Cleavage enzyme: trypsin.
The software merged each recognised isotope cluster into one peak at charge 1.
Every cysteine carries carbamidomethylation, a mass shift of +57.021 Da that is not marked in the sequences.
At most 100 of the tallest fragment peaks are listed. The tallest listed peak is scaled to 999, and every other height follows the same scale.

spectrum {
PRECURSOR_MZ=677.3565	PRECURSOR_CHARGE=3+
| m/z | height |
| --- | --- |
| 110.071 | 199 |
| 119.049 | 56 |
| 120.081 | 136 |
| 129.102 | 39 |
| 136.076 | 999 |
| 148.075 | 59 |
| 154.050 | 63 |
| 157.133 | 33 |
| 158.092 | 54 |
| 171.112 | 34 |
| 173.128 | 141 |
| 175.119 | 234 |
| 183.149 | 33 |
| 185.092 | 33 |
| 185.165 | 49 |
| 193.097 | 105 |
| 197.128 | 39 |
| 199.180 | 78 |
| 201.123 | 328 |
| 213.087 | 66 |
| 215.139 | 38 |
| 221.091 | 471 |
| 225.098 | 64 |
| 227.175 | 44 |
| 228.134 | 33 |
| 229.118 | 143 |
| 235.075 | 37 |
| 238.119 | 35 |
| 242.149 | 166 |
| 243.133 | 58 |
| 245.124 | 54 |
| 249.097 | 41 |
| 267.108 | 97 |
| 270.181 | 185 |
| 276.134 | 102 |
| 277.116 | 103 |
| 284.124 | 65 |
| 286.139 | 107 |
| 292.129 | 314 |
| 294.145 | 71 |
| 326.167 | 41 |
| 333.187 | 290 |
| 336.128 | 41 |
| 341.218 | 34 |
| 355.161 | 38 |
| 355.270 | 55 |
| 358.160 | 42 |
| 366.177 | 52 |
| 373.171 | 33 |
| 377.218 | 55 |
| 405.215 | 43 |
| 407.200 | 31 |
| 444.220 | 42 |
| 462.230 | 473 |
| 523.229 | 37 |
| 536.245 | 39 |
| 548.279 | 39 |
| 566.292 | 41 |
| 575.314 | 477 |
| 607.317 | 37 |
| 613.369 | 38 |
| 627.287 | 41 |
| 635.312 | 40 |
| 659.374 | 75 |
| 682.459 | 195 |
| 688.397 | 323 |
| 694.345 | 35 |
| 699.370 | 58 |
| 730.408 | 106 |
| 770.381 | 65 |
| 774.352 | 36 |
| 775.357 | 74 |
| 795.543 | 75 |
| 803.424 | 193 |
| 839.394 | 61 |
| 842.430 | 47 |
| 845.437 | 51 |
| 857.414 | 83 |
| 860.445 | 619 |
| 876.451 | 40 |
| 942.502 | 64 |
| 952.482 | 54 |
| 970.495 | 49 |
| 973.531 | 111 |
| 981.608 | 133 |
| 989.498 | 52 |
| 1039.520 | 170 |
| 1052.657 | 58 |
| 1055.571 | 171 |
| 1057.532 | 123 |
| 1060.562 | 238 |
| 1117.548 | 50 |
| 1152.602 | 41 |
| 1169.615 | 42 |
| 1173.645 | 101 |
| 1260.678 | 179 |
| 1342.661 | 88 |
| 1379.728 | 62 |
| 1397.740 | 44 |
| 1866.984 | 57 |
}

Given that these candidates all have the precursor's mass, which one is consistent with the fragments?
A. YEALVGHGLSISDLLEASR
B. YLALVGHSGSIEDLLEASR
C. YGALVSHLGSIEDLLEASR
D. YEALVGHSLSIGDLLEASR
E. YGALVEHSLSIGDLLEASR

E, namely YGALVEHSLSIGDLLEASR. Matched b and y ions per candidate: 12 for A, 8 for B, 11 for C, 19 for D and 22 for E.

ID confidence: 99%
Peak labels: 175.119 (y1 +R), 333.187 (y3 +AS), 462.230 (y4 +E), 575.314 (y5 +L), 688.397 (y6 +L), 803.424 (y7 +D), 860.445 (y8 +G), 973.531 (y9 +I), 1060.562 (y10 +S), 1173.645 (y11 +L), 1260.678 (y12 +S), 1397.740 (y13 +H), 699.370 (y13^2), 1866.984 (y18), 221.091 (b2 +YG), 292.129 (b3 +A), 405.215 (b4 +L), 770.381 (b7 +VEH), 857.414 (b8 +S), 970.495 (b9 +L), 1057.532 (b10 +S), 1342.661 (b13 +IGD), 158.092 (y1-17), 245.124 (y2-17), 444.220 (y4-18), 842.430 (y8-18), 1379.728 (y13-18), 952.482 (b9-18), 1039.520 (b10-18), 1152.602 (b11-18), 193.097 (a2), 377.218 (a4), 942.502 (a9), 171.112 (internal IG), 173.128 (internal SL-28), 199.180 (internal LL-28), 201.123 (internal SL), 215.139 (internal LE-28), 225.098 (internal HS), 227.175 (internal LL), 229.118 (internal VE), 242.149 (internal GAL), 243.133 (internal LE), 249.097 (internal EH-18), 267.108 (internal EH), 286.139 (internal IGD), 341.218 (internal GALV), 366.177 (internal VEH), 373.171 (internal SIGD), 110.071 (Imm-H), 136.076 (Imm-Y)